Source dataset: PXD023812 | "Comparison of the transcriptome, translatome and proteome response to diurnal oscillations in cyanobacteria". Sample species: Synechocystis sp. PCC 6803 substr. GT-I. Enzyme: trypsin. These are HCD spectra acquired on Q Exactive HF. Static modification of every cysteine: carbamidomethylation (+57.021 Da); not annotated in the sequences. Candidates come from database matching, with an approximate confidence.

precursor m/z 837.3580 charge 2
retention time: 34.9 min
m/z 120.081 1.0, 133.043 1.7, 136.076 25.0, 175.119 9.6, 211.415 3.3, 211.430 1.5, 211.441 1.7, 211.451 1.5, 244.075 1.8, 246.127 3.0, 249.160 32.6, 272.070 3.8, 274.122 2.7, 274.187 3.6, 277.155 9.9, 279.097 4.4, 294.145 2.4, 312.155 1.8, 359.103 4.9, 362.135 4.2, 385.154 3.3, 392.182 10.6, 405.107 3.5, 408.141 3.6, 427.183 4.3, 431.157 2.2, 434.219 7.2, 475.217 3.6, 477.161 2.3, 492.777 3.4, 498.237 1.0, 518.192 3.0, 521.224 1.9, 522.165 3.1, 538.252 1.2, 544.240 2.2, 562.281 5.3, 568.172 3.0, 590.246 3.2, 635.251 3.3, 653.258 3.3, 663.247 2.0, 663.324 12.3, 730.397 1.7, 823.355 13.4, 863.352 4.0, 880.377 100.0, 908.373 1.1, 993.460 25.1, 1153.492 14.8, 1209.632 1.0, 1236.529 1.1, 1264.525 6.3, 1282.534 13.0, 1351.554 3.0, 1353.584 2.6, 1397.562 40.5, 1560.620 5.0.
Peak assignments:
m/z 880.377: y7
m/z 1397.562: y11
m/z 249.160: a2
m/z 993.460: y8
m/z 136.076: imm. Y
m/z 1153.492: y9
m/z 823.355: y6
m/z 1282.534: y10
m/z 663.324: y5
m/z 392.182: b3
m/z 277.155: b2
m/z 175.119: y1
m/z 434.219: y3
m/z 1264.525: y10-H2O
m/z 562.281: y4
m/z 1560.620: y12
m/z 279.097: internal YD
m/z 863.352: y7-NH3
m/z 408.141: internal YDT[+27.9949]
m/z 274.187: y2
m/z 405.107: internal DT[+27.9949]C
m/z 518.192: internal DT[+27.9949]CI
m/z 246.127: internal CI-CO
m/z 568.172: internal YDT[+27.9949]C
m/z 274.122: internal CI
m/z 663.247: b5-H2O
m/z 521.224: b4
m/z 133.043: imm. C(cam)
Possible identities:
#1 IYDT[+27.9949]CIGCTQCVR	0.90
Monoisotopic mass: 1672.7007 Da
Mass error: +0.4 ppm
Stretches of unproven order: none